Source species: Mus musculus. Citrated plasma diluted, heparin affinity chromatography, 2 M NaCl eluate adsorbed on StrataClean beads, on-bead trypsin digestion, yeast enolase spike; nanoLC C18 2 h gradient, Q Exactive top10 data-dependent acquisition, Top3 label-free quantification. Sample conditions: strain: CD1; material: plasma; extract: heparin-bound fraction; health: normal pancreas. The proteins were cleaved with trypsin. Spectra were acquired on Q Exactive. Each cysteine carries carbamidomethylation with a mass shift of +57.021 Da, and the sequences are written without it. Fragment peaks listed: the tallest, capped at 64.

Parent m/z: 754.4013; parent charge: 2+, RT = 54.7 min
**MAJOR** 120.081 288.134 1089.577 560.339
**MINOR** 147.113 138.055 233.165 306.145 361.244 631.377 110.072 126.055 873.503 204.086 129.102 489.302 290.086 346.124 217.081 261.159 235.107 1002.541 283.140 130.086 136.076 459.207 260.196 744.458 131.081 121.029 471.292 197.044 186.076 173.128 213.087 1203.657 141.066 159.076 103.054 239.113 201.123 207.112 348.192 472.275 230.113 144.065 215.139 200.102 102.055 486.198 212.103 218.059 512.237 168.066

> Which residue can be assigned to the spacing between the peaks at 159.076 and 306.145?
The match is phenylalanine (F): gap 147.069, residue mass 147.068.

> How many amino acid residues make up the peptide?
It contains 14 residues.

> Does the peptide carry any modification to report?
No modifications to list.

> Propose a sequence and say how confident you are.
1) ASFLSEELAAQTIK | 99%

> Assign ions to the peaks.
| m/z | ion |
|---|---|
| 120.081 | F immonium |
| 288.134 | b3-H2O |
| 1089.577 | y10 |
| 560.339 | y5 |
| 147.113 | y1 |
| 233.165 | int(FL-CO) |
| 306.145 | b3 |
| 361.244 | y3 |
| 631.377 | y6 |
| 873.503 | y8 |
| 129.102 | y1-H2O |
| 489.302 | y4 |
| 346.124 | int(SEE) |
| 217.081 | int(SE) |
| 261.159 | int(FL) |
| 235.107 | int(SF) |
| 1002.541 | y9 |
| 130.086 | y1-NH3 |
| 459.207 | int(LSEE) |
| 260.196 | y2 |
| 744.458 | y7 |
| 131.081 | a2 |
| 471.292 | y4-H2O |
| 173.128 | int(LS-CO) |
| 141.066 | b2-H2O |
| 159.076 | b2 |
| 201.123 | int(LS) |
| 207.112 | int(SF-CO) |
| 348.192 | int(SFL) |
| 472.275 | y4-NH3 |
| 230.113 | int(QT) |
| 215.139 | int(TI) |
| 200.102 | int(AQ) |
| 102.055 | E immonium |
| 212.103 | int(QT-H2O) |

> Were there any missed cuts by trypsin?
Zero missed sites.

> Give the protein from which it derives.
Inter-alpha-trypsin inhibitor heavy chain H1 (Itih1, Q61702), residues 206 to 219.

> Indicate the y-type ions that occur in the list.
y1, y2, y3, y4, y5, y6, y7, y8, y9 and y10.